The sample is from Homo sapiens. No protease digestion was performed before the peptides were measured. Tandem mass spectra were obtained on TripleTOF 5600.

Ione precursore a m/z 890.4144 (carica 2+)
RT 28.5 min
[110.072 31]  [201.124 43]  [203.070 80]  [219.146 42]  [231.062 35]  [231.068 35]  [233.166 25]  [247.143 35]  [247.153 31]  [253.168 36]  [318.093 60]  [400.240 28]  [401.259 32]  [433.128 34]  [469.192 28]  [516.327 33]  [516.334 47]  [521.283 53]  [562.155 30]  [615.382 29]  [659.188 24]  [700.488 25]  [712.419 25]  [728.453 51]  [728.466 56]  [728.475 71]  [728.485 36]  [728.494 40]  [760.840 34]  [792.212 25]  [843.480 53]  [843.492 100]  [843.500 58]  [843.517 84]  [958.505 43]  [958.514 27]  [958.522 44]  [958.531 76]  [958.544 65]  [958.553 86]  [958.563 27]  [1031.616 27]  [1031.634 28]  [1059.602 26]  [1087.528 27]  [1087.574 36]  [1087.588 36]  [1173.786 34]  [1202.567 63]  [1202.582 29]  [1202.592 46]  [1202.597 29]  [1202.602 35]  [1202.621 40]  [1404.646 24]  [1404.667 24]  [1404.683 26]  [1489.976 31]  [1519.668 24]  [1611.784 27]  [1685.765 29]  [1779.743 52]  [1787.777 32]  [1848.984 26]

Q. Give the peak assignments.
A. 247.143 = b2, 516.327 = b4, 728.485 = b6, 958.531 = b8, 1087.574 = b9, 1202.602 = b10, 1404.667 = b12, 219.146 = a2, 700.488 = a6

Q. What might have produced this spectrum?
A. VFLRVLDDEDSDDLE, very high, 99%

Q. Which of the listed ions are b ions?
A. b2, b4, b6, b8, b9, b10 and b12.

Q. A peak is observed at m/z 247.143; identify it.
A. The signal at m/z 247.143 corresponds to b2, namely the first 2 residues (VF), charge 1+.

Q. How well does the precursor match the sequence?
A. Theory gives m/z 890.4178; the error is then -3.8 ppm.

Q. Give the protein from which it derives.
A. Interferon alpha/beta receptor 2 (IFNAR2, P48551), residues 430 to 444.